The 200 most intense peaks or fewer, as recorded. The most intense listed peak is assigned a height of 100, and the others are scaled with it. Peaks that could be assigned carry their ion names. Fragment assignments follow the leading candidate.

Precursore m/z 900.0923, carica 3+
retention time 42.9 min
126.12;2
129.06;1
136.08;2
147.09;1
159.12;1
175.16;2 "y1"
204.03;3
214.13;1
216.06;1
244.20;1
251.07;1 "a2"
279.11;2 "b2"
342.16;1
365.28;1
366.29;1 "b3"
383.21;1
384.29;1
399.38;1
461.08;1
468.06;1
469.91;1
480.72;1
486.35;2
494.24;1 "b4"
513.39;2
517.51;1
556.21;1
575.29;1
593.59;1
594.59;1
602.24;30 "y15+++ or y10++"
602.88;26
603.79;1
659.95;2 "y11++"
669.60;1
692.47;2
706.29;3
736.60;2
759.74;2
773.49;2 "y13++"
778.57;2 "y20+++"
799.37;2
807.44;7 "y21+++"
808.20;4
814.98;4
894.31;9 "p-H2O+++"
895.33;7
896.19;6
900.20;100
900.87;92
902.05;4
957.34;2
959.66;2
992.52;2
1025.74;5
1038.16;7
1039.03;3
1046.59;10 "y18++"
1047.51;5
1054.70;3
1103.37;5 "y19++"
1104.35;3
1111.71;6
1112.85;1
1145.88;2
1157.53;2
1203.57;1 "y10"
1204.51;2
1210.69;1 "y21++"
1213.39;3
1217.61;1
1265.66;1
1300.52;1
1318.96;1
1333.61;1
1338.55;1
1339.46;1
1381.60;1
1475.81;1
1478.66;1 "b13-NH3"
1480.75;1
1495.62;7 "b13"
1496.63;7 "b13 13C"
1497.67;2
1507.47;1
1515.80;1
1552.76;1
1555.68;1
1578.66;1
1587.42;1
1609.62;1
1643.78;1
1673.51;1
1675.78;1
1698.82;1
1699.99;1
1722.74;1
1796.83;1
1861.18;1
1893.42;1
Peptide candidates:
- YDSQLSSNEEKVDPGERPESYLR (almost certain)
Modified residues: none; Calculated mass: 2697.2518 Da; Precursor mass error: +1.2 ppm; Matched intensity: 21%; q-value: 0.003; From protein: Zinc transporter ZIP6 (Slc39a6, Q8C145); Position in protein: 483-505; Species: Mus musculus; Order taken from the database: Y1-D2, S6-E10, K11-V12, P14-L22

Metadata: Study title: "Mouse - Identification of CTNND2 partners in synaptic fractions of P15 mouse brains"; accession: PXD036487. The sample was obtained from Mus musculus. Recorded for this sample: strain: Swiss; material: brain synaptic membrane fraction; time: postnatal day 15. Protease used: trypsin. Mass spectrometer: Orbitrap Fusion. Fragmentation method: HCD. Expect fragment mass errors of up to 0.5 m/z.